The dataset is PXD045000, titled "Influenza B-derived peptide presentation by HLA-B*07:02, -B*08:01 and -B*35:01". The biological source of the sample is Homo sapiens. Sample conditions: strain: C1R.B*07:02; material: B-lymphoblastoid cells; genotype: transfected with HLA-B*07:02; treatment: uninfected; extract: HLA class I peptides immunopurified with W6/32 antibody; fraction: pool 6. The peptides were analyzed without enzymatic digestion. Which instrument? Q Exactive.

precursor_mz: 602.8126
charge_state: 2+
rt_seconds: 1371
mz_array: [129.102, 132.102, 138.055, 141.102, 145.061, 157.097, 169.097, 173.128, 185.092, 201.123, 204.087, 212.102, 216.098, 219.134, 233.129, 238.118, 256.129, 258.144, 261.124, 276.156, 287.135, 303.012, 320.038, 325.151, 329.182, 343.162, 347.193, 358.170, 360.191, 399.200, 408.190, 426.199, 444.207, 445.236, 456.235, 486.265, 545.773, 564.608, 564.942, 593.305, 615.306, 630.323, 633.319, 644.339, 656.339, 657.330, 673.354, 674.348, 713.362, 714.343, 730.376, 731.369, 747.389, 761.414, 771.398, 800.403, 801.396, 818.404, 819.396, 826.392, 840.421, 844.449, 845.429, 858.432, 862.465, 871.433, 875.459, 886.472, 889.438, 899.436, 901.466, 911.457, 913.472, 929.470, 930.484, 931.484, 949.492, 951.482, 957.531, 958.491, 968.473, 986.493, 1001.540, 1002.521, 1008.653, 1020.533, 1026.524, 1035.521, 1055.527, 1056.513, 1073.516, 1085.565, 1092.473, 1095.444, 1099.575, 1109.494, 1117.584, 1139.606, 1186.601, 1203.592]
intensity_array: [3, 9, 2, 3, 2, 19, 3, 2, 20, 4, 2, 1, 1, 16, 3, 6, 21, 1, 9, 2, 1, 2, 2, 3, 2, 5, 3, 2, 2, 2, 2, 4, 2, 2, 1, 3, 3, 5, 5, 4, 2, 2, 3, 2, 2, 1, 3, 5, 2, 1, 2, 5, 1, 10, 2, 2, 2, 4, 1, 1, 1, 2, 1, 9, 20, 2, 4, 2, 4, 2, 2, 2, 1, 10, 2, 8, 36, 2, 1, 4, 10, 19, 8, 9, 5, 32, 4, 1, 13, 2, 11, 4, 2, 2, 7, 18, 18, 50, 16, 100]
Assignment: SPASTKTGQAGSL
Certainty: 0.99
Modifications: none
Formula: C49H85N15O20
Calculated mass: 1203.6095 Da
Share of listed intensity explained: 51%
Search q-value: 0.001
From protein: MYND-type zinc finger-containing chromatin reader ZMYND8 (ZMYND8, Q9ULU4)
Neutral mass: 1203.611 Da
Order not shown by the fragments: none
Labelled peaks:
mz,ion
132.10,y1
141.10,int. PA-CO
145.06,int. GS
157.10,a2
169.10,int. PA
185.09,b2
201.12,y2-H2O
216.10,int. AGS
219.13,y2
238.12,b3-H2O
256.13,b3
258.14,y3-H2O
276.16,y3
287.14,int. TGQ
325.15,b4-H2O
329.18,y4-H2O
343.16,b4
347.19,y4
358.17,int. TGQA
426.20,b5-H2O
444.21,b5
456.24,b10-H2O++
615.31,y7-H2O
633.32,y7
673.35,b7
730.38,b8
761.41,y8
840.42,b9-H2O
844.45,y9-H2O
845.43,y9-NH3
858.43,b9
862.47,y9
911.46,b10-H2O
929.47,b10
931.48,y10-H2O
949.49,y10
958.49,a11
968.47,b11-H2O
986.49,b11
1002.52,y11-H2O
1020.53,y11
1073.52,b12
1099.58,y12-H2O
1117.58,y12